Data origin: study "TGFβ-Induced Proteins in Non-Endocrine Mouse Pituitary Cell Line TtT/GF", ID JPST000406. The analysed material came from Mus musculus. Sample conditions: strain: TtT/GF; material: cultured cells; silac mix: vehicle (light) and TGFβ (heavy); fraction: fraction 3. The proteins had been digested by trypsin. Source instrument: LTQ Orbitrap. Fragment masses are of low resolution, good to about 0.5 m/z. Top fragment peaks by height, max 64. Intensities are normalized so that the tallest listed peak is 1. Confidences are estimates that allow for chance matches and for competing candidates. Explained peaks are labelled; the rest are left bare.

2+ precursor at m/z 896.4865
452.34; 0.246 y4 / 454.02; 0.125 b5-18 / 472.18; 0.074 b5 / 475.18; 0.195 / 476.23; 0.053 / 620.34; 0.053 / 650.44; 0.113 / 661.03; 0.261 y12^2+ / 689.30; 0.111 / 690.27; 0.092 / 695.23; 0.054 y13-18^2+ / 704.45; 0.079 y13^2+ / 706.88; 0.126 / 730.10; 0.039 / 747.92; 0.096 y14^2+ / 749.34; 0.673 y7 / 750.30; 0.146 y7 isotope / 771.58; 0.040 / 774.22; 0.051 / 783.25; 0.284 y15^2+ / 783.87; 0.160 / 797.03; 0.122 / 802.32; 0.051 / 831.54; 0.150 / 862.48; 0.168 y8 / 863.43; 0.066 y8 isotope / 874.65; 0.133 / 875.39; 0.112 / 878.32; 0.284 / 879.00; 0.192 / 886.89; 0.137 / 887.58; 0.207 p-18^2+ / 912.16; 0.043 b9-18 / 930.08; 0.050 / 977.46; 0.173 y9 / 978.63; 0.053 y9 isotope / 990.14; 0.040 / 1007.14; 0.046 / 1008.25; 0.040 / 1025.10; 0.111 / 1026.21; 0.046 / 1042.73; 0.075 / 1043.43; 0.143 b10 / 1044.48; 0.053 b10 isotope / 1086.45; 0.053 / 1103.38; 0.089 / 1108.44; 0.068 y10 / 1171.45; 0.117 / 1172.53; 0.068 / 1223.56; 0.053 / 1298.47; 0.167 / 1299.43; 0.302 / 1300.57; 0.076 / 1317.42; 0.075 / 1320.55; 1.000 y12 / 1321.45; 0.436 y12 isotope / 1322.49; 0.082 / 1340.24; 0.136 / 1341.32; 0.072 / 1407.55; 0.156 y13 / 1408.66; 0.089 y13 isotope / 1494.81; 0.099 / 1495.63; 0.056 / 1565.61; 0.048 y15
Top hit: IIASSPDMDLPTVSALR[Label:13C(6)] 99%
Modifications: a heavy SILAC label on R17
Explained intensity: 54%
Cleavages seen: 9 of 16
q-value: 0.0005
Protein match: Pyrroline-5-carboxylate reductase 2 (Pycr2, Q922Q4)
Location: 30-46
Precursor neutral mass: 1790.958 Da